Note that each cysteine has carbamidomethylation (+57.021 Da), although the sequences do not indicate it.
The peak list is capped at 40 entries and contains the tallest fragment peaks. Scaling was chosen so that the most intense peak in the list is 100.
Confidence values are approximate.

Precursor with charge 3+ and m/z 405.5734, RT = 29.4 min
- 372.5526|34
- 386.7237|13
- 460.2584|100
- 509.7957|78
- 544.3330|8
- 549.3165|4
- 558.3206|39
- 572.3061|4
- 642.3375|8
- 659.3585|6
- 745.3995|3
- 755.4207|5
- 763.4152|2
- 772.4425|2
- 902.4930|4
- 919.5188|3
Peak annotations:
m/z 460.2584: y(8)²⁺
m/z 509.7957: y(9)²⁺
m/z 558.3206: y(10)²⁺
m/z 386.7237: y(7)²⁺
m/z 642.3375: y(6)-NH3
m/z 544.3330: y(5)
m/z 659.3585: y(6)
m/z 755.4207: y(7)-NH3
m/z 572.3061: int. PVFLD
m/z 902.4930: y(8)-NH3
m/z 549.3165: y(10)-H2O²⁺
m/z 919.5188: y(8)
m/z 772.4425: y(7)
Interpretation: VPVFLDGGVRR (prob. 99%)
PTMs: none
Molecular formula: C55H91N17O14
Calculated monoisotopic mass: 1213.6931 Da
Precursor error: +4.3 ppm
Bond coverage: 6 of 10

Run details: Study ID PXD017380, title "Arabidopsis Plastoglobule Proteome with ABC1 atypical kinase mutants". The biological material was derived from Arabidopsis thaliana. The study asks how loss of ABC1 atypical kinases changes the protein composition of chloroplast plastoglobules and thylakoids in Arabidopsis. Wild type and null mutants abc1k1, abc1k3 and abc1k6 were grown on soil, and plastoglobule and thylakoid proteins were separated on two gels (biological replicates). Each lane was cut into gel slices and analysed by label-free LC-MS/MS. Experimental condition: strain: Col-0; time: 2.5 weeks growth; medium: soil, 16 hour photoperiod. For digestion, trypsin was used. Mass spectrometer used: Q Exactive.